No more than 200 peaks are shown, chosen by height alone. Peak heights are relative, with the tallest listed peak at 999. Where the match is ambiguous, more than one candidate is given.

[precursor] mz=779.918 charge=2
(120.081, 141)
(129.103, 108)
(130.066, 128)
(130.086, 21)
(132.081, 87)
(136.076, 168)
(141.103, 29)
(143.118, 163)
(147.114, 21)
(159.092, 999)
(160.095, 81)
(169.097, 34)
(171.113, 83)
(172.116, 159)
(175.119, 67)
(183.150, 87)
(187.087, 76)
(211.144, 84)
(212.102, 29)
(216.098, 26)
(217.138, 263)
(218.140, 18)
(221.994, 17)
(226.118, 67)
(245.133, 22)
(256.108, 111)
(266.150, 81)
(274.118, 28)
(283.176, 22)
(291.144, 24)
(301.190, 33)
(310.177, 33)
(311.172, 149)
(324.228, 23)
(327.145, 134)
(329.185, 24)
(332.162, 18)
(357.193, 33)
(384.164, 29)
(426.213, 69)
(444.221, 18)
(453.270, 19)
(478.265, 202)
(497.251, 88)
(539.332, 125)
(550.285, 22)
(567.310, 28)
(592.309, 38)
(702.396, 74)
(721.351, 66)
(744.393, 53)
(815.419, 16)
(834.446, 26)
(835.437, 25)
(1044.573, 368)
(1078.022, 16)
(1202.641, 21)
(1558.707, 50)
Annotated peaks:
147.114,y1 +K
310.177,y2 +Y
478.265,y4 +PA
592.309,y5 +N
721.351,y6 +E
834.446,y7 +I
1044.573,y9 +PL
1202.641,y11 +SA
171.113,b2 +GI
357.193,b3 +W
444.221,b4 +S
129.103,y1-18
130.086,y1-17
426.213,b4-18
497.251,b5-18
143.118,a2
141.103,int. AP-28
169.097,int. AP
183.150,int. PL-28
211.144,int. PL
212.102,int. NP
256.108,int. WS-18
274.118,int. WS
324.228,int. PLI
332.162,int. PAY
453.270,int. PLIE
567.310,int. PLIEN
136.076,immonium Y
159.092,immonium W
160.095,immonium W M+1
Suggested sequence: GIWSAPLIENPAYK
Estimated confidence: high
Calculated mass: 1557.8191 Da; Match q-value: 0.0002; Order not shown by the fragments: G1-I2, P6-L7, P11-A12

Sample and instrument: Biological source: Sordaria macrospora. Experimental condition: material: mycelium, biotin affinity-enriched proteins; medium: Biomalt maize medium. Proteins were cut into peptides with trypsin. Instrument of acquisition: Q Exactive HF. Processing: isotope clusters collapsed and converted to charge 1; other peaks left as measured.